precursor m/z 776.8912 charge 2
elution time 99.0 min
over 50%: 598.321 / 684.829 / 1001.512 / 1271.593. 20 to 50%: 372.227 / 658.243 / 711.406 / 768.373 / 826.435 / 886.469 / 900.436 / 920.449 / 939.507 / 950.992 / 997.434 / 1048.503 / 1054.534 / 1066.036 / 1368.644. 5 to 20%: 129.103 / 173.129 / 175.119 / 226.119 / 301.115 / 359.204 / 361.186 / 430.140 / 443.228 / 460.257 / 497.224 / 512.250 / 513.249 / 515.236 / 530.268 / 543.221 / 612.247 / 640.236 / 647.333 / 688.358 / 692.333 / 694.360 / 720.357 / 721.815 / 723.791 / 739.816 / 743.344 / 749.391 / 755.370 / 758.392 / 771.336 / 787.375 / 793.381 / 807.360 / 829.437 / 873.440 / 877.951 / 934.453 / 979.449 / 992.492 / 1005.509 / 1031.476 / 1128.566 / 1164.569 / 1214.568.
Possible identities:
- ALPGC(cam)DLDLPEPQK, probability 99%
Modified residues: carbamidomethylation on C5
Monoisotopic mass: 1551.7603 Da
Share of listed intensity explained: 42%
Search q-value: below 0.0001
Neutral mass: 1551.768 Da
Order not shown by the fragments: A1-L2, P10-E11, P12-K14
Peak assignments: y1-H2O = 129.103; y3 = 372.227; internal PGC(cam)D = 430.140; internal PGC(cam)DL = 543.221; y5 = 598.321; y12 2+ = 684.829; y6 = 711.406; precursor-NH3 2+ = 768.373; y7 = 826.435; y8 = 939.507; y9 = 1054.534; y10 = 1214.568; y11 = 1271.593; y12 = 1368.644
Further peaks fit a co-eluting peptide: AM(ox)GNLQIDFADPSR (2+), giving y1 = 175.119; y3 = 359.204; y6 = 692.333; y7 = 807.360; y8 = 920.449; y9 = 1048.503

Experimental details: The study covers Homo sapiens and Toxoplasma gondii RH. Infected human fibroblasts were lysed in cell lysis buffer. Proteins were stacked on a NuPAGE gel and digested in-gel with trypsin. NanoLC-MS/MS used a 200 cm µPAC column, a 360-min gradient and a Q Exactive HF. The peptides come from proteins digested with trypsin. The peptides were measured on Q Exactive HF.